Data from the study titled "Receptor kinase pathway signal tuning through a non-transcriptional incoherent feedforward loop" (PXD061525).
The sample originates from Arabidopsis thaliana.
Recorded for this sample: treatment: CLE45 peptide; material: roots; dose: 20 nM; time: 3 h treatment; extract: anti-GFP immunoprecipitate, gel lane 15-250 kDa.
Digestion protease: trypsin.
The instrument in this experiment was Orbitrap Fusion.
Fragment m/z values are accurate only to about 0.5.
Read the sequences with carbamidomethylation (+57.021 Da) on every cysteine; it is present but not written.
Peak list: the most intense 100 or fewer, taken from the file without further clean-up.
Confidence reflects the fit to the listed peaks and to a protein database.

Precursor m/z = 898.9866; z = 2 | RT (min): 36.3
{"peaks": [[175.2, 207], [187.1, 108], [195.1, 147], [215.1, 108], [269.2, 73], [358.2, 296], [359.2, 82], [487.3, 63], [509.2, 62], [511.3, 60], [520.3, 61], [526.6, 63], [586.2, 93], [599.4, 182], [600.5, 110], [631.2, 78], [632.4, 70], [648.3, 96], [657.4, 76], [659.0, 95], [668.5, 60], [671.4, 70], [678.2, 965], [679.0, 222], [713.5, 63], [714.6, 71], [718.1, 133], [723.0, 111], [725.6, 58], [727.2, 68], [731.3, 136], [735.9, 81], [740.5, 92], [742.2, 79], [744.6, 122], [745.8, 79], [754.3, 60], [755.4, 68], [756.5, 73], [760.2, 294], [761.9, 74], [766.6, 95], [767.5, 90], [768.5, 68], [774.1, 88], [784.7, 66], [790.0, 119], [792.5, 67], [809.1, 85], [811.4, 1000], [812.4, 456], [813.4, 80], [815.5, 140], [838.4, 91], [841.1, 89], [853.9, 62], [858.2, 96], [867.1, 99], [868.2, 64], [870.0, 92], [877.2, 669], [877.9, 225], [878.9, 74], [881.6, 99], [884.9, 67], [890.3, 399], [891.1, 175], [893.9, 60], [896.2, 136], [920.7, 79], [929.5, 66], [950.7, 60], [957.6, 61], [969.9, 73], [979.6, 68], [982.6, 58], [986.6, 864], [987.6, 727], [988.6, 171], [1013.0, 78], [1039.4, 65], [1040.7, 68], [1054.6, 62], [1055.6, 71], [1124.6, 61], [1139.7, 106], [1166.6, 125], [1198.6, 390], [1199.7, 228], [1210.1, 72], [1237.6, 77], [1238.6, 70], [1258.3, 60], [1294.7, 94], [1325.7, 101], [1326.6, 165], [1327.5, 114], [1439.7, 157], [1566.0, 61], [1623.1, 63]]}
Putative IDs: {"TILDRPDGGAGLAGQTVR": 0.99}
Mods: none; Chemical formula: C75H129N25O26; Monoisotopic mass: 1795.9541 Da; Bond coverage: 10 of 17; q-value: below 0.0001; Neutral mass: 1795.959 Da; Residues the ladder does not order: T1-I2, L3-D4, P6-D7, G9-G11, Q15-V17
Peak assignments: 175.2 (y1); 187.1 (a2); 215.1 (b2); 358.2 (y3-NH3); 359.2 (y3-NH3 iso1); 599.4 (b5); 631.2 (y6); 668.5 (a6); 678.2 (y14++); 744.6 (y7); 811.4 (b7); 812.4 (b7 iso1); 890.3 (precursor-H2O++); 929.5 (y10); 979.6 (b10-NH3); 986.6 (y11); 1166.6 (b12); 1198.6 (y13); 1199.7 (y13 iso1); 1237.6 (b13); 1238.6 (b13 iso1); 1294.7 (b14)